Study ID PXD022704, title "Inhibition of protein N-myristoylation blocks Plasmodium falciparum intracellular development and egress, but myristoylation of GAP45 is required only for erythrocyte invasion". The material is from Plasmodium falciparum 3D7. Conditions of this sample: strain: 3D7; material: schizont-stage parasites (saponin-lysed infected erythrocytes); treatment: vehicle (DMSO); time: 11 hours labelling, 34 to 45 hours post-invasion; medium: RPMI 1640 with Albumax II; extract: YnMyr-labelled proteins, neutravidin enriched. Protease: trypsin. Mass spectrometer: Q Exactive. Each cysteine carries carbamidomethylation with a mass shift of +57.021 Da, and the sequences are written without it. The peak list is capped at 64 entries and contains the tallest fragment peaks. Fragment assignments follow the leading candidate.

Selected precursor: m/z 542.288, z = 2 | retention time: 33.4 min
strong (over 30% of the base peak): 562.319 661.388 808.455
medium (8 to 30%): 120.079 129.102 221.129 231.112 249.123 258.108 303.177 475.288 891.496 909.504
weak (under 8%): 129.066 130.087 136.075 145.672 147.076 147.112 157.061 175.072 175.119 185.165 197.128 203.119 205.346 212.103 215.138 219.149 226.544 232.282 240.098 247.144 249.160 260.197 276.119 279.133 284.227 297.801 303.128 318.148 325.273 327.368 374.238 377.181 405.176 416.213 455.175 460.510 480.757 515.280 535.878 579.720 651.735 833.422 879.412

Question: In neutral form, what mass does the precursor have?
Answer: A neutral mass of 1082.561 Da follows from (m/z − 1.00728) × 2.

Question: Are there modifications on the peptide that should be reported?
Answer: No, none.

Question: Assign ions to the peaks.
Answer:
imm. F: 120.08
y1-H2O: 129.10
y1-NH3: 130.09
a2: 147.08
y1: 147.11
b2-H2O: 157.06
b2: 175.07
int(FV-CO): 219.15
int(TF-CO): 221.13
int(TF-H2O): 231.11
int(FV): 247.14
int(TF): 249.12
b3-H2O: 258.11
y2: 260.20
b3: 276.12
int(STN): 303.13
y3: 374.24
b4-H2O: 405.18
int(STNI): 416.21
y4: 475.29
y5: 562.32
y6: 661.39
y7: 808.46
y8-H2O: 891.50
y8: 909.50

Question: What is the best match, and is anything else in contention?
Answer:
* SSTFVSTNIK (confidence 99%)